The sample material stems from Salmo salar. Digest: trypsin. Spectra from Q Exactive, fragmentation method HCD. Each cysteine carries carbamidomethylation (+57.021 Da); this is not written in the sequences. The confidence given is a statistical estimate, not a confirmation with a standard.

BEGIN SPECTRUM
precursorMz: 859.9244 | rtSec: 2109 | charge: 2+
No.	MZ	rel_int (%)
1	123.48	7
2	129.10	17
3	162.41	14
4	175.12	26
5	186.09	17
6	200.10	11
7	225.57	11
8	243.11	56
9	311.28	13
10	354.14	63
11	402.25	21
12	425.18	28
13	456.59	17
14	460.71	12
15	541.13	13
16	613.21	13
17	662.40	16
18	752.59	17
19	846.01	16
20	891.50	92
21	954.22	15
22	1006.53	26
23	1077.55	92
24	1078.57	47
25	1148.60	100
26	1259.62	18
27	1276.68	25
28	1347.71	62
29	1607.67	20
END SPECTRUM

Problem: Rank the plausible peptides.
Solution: EGGQAQAADTQLFQVR
Estimated probability: 0.99
Not ruled out: none close

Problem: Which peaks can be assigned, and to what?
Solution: 1148.60 = y10; 1077.55 = y9; 891.50 = y7; 354.14 = b4-H2O; 1347.71 = y12; 243.11 = GGQ internal; 425.18 = b5-H2O; 175.12 = y1; 1006.53 = y8; 1276.68 = y11; 402.25 = y3; 1259.62 = y11-NH3; 186.09 = GQ internal; 662.40 = y5; 200.10 = QA internal

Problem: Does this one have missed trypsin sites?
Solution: None.

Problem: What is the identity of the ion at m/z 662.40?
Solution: m/z 662.40, ion y5, the last 5 residues (LFQVR), charge 1+.

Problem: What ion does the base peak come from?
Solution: m/z 1148.60 represents y10, namely the last 10 residues (AADTQLFQVR), charge 1+.

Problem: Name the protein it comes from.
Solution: Gelsolin (LOC106609359, A0A1S3SGX2), residues 502 to 517.